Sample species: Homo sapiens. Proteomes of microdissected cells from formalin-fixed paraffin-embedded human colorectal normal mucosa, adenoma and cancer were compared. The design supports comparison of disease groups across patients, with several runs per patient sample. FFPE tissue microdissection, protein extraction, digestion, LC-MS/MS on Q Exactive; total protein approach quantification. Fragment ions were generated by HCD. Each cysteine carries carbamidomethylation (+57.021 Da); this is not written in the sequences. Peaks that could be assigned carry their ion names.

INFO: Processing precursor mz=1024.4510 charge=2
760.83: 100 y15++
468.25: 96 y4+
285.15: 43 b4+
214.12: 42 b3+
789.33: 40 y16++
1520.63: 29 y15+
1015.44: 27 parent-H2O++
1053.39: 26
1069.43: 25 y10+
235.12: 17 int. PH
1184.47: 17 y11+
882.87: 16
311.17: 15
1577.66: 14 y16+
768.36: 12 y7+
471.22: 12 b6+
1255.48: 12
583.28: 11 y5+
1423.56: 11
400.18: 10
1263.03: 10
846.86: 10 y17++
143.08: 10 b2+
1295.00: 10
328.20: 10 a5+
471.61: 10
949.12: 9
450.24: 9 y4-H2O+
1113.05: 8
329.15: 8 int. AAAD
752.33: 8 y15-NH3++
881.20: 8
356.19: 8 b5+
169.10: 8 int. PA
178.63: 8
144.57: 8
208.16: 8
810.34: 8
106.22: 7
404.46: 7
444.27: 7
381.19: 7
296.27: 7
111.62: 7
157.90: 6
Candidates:
1) AAAAADGPPAADGEDGQDPHSK (near certain, 99%)
Chemical formula: C83H126N26O35
Precursor mass error: -0.2 ppm
Share of listed intensity explained: 71%
Cleavages seen: 11 of 21
Taxon: Homo sapiens
Residues the ladder does not order: P8-A11, G13-D15, G16-Q17, P19-K22